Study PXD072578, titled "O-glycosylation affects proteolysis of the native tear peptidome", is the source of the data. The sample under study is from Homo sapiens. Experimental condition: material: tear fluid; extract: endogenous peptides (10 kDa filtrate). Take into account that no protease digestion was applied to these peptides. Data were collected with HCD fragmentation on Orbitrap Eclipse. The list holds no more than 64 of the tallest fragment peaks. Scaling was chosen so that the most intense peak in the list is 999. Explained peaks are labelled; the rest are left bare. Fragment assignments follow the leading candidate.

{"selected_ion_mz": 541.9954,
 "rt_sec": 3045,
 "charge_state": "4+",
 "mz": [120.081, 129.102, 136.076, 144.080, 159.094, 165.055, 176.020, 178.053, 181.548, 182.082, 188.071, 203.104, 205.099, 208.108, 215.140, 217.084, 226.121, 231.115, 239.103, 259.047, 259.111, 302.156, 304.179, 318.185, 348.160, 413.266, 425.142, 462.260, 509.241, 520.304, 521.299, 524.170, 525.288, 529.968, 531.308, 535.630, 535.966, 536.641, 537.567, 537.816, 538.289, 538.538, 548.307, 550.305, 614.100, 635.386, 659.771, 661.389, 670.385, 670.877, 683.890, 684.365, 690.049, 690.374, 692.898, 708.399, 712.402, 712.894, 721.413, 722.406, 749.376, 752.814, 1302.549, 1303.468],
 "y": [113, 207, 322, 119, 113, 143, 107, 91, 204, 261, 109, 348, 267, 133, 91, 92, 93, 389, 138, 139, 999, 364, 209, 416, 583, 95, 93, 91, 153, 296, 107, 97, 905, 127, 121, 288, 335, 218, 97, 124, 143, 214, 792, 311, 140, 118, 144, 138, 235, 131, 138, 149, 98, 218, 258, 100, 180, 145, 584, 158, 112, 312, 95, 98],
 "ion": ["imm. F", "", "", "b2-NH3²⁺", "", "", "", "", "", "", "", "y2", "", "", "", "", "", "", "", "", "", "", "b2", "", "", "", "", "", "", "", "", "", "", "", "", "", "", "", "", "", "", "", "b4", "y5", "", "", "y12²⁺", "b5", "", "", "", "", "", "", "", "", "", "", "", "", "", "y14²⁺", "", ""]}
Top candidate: RFPFIGEDDNDDGHPLHPS (strong)
Formula: C95H133N27O32
Calculated monoisotopic mass: 2163.9610 Da
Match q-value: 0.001
Precursor neutral mass: 2163.952 Da
Order not shown by the fragments: R1-F2, P3-F4, G6-E7, D8-H14, P15-H17, P18-S19